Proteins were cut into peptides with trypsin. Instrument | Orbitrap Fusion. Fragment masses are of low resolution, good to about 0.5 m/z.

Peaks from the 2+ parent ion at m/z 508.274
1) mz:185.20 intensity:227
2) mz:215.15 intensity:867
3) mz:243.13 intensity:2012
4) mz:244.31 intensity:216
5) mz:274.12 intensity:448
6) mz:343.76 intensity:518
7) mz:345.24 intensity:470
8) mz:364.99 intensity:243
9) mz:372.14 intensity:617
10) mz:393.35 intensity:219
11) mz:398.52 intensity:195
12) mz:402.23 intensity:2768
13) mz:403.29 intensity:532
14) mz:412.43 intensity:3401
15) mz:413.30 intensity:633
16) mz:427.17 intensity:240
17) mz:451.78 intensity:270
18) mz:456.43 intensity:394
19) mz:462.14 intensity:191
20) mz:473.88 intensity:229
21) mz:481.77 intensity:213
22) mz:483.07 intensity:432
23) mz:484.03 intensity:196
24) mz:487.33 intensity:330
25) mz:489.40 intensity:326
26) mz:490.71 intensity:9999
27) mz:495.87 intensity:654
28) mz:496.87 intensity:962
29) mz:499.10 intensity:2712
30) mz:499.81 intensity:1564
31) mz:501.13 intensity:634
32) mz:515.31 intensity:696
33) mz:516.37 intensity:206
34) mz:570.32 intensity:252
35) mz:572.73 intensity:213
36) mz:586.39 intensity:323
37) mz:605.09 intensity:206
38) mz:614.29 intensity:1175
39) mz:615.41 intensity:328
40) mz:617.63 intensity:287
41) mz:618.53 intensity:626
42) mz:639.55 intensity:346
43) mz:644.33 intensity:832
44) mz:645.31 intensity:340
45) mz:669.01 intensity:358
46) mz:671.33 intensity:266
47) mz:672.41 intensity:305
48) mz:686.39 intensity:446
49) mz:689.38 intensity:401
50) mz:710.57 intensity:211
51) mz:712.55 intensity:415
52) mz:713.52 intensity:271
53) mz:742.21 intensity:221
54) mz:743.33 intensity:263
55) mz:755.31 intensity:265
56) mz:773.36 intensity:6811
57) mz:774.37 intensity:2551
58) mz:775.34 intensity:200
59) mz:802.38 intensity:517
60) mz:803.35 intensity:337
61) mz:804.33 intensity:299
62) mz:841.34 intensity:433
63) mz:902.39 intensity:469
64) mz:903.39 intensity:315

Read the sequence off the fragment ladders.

A neutral mass of 1014.533 Da follows from the precursor at m/z 508.274 with charge 2+.

Reading the y ions from the C-terminus, with water plus a proton (19.018) as the start:
y2 274.12: +255.10 = a mass that would fit R + V
y3 345.24: +71.12 = A
y4 402.23: +56.99 = G
y5 515.31: +113.08 = L/I
y6 644.33: +129.02 = E
y7 773.36: +129.03 = E
y8 902.39: +129.03 = E
Intact peptide (MH+) less the final y ion: 113.15 = L/I

The b series is read from the N-terminus and starts from a proton (1.007):
b2 243.13: +242.12 = a mass that would fit E + L/I, or K/Q + N
b3 372.14: +129.01 = E
b4 501.13: +128.99 = E
b5 614.29: +113.16 = L/I
b6 671.33: +57.04 = G
b8 841.34: +170.01 = a mass that would fit A + V, or G + L/I
Delta (MH+ - H2O - last b): 156.19 = R

From b 841.34, y 274.12 and the neutral mass: 98.91 = V

matched_peptide = IEEELGAVR; calculated_mass = 1014.535 Da. The mass differences alone cannot distinguish L from I.

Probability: 0.99
Ions assigned:
a2	215.15
b2	243.13
y2	274.12
y3	345.24
b3	372.14
y4	402.23
y4 isotope	403.29
prec-H2O++	499.10
b4	501.13
y5	515.31
y5 isotope	516.37
b5	614.29
b5 isotope	615.41
y6	644.33
y6 isotope	645.31
b6	671.33
y7-H2O	755.31
y7	773.36
y7 isotope	774.37
b8	841.34
y8	902.39
y8 isotope	903.39